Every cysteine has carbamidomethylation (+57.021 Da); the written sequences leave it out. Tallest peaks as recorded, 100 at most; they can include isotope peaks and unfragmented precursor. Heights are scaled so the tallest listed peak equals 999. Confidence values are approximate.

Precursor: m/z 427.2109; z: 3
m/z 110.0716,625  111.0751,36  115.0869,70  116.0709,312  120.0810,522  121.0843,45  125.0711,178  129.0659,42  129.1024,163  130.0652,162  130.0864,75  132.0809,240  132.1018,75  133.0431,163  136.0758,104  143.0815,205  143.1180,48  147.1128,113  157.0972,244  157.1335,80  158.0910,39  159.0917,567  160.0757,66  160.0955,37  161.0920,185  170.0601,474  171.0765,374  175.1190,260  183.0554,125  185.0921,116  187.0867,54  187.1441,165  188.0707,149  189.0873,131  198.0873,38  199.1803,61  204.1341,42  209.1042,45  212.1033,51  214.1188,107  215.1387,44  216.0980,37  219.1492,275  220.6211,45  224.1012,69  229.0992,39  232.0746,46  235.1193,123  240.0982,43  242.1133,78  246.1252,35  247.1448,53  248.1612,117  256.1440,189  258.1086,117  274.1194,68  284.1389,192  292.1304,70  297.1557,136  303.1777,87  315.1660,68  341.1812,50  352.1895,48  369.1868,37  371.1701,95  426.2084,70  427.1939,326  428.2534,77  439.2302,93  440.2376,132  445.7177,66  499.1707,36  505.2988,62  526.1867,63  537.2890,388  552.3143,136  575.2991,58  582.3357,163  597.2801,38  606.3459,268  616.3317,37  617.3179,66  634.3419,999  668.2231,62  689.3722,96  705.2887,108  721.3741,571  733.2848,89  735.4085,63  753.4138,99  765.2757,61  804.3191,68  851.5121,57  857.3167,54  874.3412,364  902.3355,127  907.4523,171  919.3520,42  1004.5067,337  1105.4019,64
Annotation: y5+ 634.34, Imm-H 110.07, y6+ 721.37, Imm-W 159.09, y4+ 537.29, b2-H2O+ 171.08, y8+ 1004.51, y1+ 175.12, a2+ 161.09, y7+ 907.45, y3+ 440.24, b2+ 189.09, b3-H2O+ 258.11, int. SPW 371.17, y2+ 303.18, y5-NH3+ 617.32, y7-NH3++ 445.72, y6-H2O++ 352.19, y3++ 220.62, y1-NH3+ 158.09, Imm-W iso1 160.10, Imm-H iso1 111.08
Best candidate: STSPWSPPHQR, 0.99
Mods: none | Formula: C56H82N18O17 | Calculated mass: 1278.6105 Da | Species: Spodoptera frugiperda

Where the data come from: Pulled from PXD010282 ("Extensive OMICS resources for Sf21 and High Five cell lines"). The study covers Spodoptera frugiperda and Trichoplusia ni. Sample conditions: strain: Sf21; material: cells; extract: tryptic peptides, high pH reversed-phase prefractionated; method: MaxQuant Andromeda peak list, HCD FTMS. The digesting enzyme was trypsin. Fragment m/z values are singly charged equivalents where a charge could be assigned, and as recorded otherwise.